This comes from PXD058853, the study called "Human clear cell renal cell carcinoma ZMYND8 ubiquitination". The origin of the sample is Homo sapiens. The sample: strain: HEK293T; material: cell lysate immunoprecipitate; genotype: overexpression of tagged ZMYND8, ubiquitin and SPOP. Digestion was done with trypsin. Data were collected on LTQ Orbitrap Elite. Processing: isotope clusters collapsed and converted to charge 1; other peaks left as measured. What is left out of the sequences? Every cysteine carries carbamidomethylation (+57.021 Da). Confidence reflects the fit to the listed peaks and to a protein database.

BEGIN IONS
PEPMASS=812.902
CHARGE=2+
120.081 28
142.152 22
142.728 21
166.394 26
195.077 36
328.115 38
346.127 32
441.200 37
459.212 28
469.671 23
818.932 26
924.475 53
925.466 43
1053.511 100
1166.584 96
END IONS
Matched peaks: 924.475 [y8], 1053.511 [y9 +E], 346.127 [b3 +ETD], 459.212 [b4 +I], 328.115 [b3-H2O], 441.200 [b4-H2O]
Proposed peptide: ETDILESLEDLGYK
Match probability: 90%
Modifications: none; Chemical formula: C71H113N15O28; Intensity explained: 47%; Bonds covered: 4 of 13; Protein: Protein FAM98A (FAM98A, Q8NCA5); Location: 7-20; Peptide ends: one end was not made by the enzyme